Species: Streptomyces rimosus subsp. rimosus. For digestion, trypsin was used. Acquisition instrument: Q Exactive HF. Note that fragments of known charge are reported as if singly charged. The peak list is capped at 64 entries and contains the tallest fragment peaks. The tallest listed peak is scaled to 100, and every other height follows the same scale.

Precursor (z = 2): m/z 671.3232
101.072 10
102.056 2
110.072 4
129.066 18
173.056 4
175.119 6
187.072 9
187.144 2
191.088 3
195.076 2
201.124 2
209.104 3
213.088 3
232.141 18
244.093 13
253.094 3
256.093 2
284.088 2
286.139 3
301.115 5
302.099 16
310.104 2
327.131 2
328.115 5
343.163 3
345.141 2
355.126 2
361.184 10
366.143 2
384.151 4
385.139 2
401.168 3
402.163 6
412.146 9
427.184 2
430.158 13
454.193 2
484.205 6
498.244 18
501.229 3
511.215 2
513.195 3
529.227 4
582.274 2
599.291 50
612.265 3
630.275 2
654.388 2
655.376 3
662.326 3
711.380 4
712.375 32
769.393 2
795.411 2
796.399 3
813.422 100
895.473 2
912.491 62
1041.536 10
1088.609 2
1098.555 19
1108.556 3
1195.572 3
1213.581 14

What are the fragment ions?
175.119 y1 +R, 232.141 y2 +G, 361.184 y3 +E, 498.244 y4 +H, 599.291 y5 +T, 712.375 y6 +I, 813.422 y7 +T, 912.491 y8 +V, 1041.536 y9 +E, 1098.555 y10 +G, 1213.581 y11 +D, 129.066 b2 +GA, 244.093 b3 +D, 301.115 b4 +G, 430.158 b5 +E, 529.227 b6 +V, 630.275 b7 +T, 795.411 y7-H2O, 796.399 y7-NH3, 895.473 y8-NH3, 1195.572 y11-H2O, 412.146 b5-H2O, 511.215 b6-H2O, 612.265 b7-H2O, 101.072 a2, 402.163 a5, 501.229 a6, 662.326 precursor-H2O 2+, 173.056 internal DG, 187.072 internal AD, 201.124 internal VT, 284.088 internal DGE-H2O, 286.139 internal GEV, 302.099 internal DGE, 401.168 internal DGEV, 102.056 Imm-E, 110.072 Imm-H

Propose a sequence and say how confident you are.
GADGEVTITHEGR
ID confidence: 99%

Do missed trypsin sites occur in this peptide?
No missed cleavages.

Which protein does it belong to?
Trehalose-phosphate synthase (otsA, A0ABY3Z2D3), residues 237 to 249.

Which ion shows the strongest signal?
m/z 813.422 corresponds to y7, i.e. the last 7 residues (TITHEGR), charge 1+.